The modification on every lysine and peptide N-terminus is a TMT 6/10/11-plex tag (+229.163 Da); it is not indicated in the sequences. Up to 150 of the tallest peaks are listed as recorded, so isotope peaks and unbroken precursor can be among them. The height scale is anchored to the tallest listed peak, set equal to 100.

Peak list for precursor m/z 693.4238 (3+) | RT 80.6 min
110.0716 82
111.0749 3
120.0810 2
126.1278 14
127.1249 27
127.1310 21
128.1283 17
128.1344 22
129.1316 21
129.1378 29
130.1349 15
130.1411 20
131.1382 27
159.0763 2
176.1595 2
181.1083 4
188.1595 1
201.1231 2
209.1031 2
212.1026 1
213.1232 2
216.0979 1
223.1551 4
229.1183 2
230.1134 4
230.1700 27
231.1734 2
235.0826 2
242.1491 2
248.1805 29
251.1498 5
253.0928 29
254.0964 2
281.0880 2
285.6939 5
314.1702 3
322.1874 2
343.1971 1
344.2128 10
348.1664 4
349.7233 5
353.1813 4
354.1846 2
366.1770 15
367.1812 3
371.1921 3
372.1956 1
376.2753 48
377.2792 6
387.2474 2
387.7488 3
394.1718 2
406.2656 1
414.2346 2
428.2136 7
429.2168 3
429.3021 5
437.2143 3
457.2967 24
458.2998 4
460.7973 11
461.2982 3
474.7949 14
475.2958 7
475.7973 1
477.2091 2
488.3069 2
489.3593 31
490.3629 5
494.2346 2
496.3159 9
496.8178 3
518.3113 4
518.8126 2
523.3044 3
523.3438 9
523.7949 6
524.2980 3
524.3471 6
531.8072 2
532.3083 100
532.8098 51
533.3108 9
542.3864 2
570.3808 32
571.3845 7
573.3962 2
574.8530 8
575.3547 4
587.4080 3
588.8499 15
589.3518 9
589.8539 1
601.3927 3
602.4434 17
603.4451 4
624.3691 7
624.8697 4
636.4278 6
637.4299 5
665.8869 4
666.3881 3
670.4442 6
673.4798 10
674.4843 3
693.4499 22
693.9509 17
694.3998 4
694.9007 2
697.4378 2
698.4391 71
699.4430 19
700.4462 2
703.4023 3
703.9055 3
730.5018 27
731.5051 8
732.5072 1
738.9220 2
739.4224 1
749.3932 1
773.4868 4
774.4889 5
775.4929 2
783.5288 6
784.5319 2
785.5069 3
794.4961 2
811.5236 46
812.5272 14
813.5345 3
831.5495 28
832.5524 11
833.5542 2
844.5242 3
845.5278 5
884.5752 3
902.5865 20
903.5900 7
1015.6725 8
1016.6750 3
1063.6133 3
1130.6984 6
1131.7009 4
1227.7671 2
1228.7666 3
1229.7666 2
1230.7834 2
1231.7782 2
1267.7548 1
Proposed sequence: NILQLHDLATGALLK 0.99
Error: -8.1 ppm
Matched intensity: 82%
Species: Equus caballus
Measured neutral mass: 2077.250 Da
Order taken from the database: none
Matched peaks:
- 110.0716: H immonium
- 111.0749: H immonium 13C
- 126.1278: tag reporter
- 127.1249: tag reporter
- 127.1310: tag reporter
- 128.1283: tag reporter
- 128.1344: tag reporter
- 129.1316: tag reporter
- 129.1378: tag reporter
- 130.1349: tag reporter
- 130.1411: tag reporter
- 131.1382: tag reporter
- 159.0763: int. TG
- 201.1231: int. DL-CO
- 212.1026: int. ATG-H2O
- 223.1551: int. LH-CO
- 229.1183: int. DL
- 230.1134: int. ATG
- 230.1700: cleaved tag
- 231.1734: cleaved tag 13C
- 242.1491: int. LQ
- 251.1498: int. LH
- 253.0928: int. HD
- 254.0964: int. HD 13C
- 343.1971: int. LATG
- 344.2128: b1
- 366.1770: int. LHD
- 367.1812: int. LHD 13C
- 376.2753: y1
- 377.2792: y1 13C
- 429.3021: a2
- 437.2143: int. HDLA
- 457.2967: b2
- 458.2998: b2 13C
- 474.7949: b6^2
- 475.2958: b6^2 13C
- 475.7973: b6^2 13C2
- 489.3593: y2
- 490.3629: y2 13C
- 494.2346: int. QLHD
- 523.3044: b7-H2O^2
- 523.7949: b7-NH3^2
- 524.2980: b7-NH3^2 13C
- 532.3083: b7^2
- 532.8098: b7^2 13C
- 533.3108: b7^2 13C2
- 542.3864: a3
- 570.3808: b3
- 571.3845: b3 13C
- 588.8499: b8^2
- 589.3518: b8^2 13C
- 589.8539: b8^2 13C2
- 602.4434: y3
- 603.4451: y3 13C
- 624.3691: b9^2
- 624.8697: b9^2 13C
- 665.8869: b10-H2O^2
- 666.3881: b10-H2O^2 13C
- 670.4442: a4
- 673.4798: y4
- 674.4843: y4 13C
- 698.4391: b4
- 699.4430: b4 13C
- 700.4462: b4 13C2
- 703.4023: b11^2
- 703.9055: b11^2 13C
- 730.5018: y5
- 731.5051: y5 13C
- 732.5072: y5 13C2
- 738.9220: b12^2
- 739.4224: b12^2 13C
- 783.5288: a5
- 784.5319: a5 13C
- 794.4961: b5-NH3
- 811.5236: b5
- 812.5272: b5 13C
- 813.5345: b5 13C2
- 831.5495: y6
- 832.5524: y6 13C
- 833.5542: y6 13C2
- 884.5752: y7-H2O
- 902.5865: y7
- 903.5900: y7 13C
- 1015.6725: y8
- 1016.6750: y8 13C
- 1063.6133: b7
- 1130.6984: y9
- 1131.7009: y9 13C
- 1267.7548: y10

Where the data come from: Taxonomy: Equus caballus. Snap-frozen gluteal muscle in RIPA buffer; FASP trypsin digest; C18 desalting; TMT10 labelling, pooled; OFFGEL fractionation into 12 fractions; EASY-nLC 1200 C18 nano-LC; Q Exactive HF-X, top 20 HCD. Conditions of this sample: strain: Warmblood; material: gluteus medius muscle; mixed groups: myofibrillar myopathy and control horses in one TMT10 set; extract: RIPA buffer protein extract, tryptic peptides. Digestion protease: trypsin.